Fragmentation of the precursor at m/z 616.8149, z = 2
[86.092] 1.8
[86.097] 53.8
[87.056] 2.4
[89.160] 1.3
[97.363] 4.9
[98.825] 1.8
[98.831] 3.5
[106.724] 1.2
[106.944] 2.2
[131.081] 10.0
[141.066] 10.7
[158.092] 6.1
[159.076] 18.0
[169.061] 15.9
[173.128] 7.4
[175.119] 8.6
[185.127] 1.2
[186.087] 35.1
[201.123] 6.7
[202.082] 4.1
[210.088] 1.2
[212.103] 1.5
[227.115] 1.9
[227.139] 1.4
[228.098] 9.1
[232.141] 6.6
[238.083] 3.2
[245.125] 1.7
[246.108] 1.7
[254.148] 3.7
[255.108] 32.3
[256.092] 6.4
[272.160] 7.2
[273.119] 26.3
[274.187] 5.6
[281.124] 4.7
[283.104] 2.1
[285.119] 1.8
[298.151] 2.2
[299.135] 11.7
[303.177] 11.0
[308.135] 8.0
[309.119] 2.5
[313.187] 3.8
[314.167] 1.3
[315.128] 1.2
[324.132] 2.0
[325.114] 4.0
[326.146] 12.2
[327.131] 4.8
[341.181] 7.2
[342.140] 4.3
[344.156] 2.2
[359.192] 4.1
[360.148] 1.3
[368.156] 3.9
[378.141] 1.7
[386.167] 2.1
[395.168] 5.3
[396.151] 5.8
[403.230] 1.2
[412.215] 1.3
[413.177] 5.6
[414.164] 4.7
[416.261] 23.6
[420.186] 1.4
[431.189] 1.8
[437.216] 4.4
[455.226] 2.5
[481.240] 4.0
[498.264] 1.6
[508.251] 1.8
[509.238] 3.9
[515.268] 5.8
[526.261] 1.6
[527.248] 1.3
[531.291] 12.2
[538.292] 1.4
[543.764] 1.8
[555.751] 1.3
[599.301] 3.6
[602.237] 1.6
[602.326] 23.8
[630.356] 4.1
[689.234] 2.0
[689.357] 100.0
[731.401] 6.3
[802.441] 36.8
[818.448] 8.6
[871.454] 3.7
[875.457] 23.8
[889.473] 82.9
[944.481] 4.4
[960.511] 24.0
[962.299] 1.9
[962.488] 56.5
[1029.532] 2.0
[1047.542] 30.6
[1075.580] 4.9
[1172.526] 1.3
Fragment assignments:
175.119	y1
232.141	y2
303.177	y3
416.261	y4
531.291	y5
602.326	y6
689.357	y7
802.441	y8
889.473	y9
960.511	y10
1047.542	y11
186.087	b2
273.119	b3
344.156	b4
431.189	b5
1029.532	y11-H2O
515.268	y11-H2O^2
169.061	b2-NH3
255.108	b3-H2O
256.092	b3-NH3
326.146	b4-H2O
327.131	b4-NH3
413.177	b5-H2O
414.164	b5-NH3
526.261	b6-H2O
527.248	b6-NH3
158.092	a2
245.125	a3
131.081	internal-SA-CO
141.066	internal-SA-H2O
159.076	internal-SA
173.128	internal-SI-CO
185.127	internal-IA
201.123	internal-SI
202.082	internal-NS
228.098	internal-SAS-H2O
246.108	internal-SAS
254.148	internal-ASI-H2O
272.160	internal-ASI
359.192	internal-SASI
86.097	L/I immonium
87.056	N immonium
Best candidate: ANSASISADIAGR
Certainty: 99%
Modifications: none | Elemental formula: C49H85N17O20 | Mass error: -0.3 ppm | Backbone bonds with an ion: 11 of 12 | Protein match: ATP synthase subunit delta (atpH, A1B8N7) | Taxon: Paracoccus denitrificans | Neutral mass: 1231.615 Da | Cleavage: one end was not made by the enzyme | Residues whose order the peaks leave open: A1-N2

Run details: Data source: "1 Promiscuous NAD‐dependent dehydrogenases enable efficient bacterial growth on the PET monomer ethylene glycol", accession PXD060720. Organism of origin: Paracoccus denitrificans SD1. The digesting enzyme was trypsin. The measurements used Orbitrap Exploris 480 as the mass spectrometer and HCD for fragmentation.